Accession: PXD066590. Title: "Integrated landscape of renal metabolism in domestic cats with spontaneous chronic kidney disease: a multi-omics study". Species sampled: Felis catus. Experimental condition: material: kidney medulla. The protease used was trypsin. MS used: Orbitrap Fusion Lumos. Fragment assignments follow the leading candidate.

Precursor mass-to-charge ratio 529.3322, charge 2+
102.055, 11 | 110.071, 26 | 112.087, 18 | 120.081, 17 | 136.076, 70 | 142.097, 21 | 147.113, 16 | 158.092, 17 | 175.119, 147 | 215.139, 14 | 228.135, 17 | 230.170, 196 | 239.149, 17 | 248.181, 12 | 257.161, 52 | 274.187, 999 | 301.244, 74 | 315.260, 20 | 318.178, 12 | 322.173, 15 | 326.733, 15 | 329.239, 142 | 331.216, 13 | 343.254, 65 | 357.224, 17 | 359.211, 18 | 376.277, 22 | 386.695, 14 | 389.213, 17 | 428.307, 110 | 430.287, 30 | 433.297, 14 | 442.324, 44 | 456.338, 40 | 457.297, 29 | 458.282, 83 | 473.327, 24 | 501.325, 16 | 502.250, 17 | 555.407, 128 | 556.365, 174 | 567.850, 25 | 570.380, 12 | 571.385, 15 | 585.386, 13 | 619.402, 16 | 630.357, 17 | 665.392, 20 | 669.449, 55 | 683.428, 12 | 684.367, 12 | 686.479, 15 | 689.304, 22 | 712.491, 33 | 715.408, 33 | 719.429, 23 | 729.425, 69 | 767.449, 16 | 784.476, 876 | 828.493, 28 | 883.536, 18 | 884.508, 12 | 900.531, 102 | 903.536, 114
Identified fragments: 112.087 is imm R-NH3, 158.092 is y1-NH3, 175.119 is y1, 228.135 is int. VQ, 230.170 is cleaved tag, 257.161 is y2-NH3, 274.187 is y2, 301.244 is a1, 329.239 is b1, 389.213 is y3, 428.307 is b2, 556.365 is b3, 630.357 is y5, 669.449 is b4, 729.425 is y6, 767.449 is b5-NH3, 784.476 is b5
Matches:
1. (+229.16)-VVQLDVR - 0.75
2. another sequence or form - 0.25
Observed mass: 1056.650 Da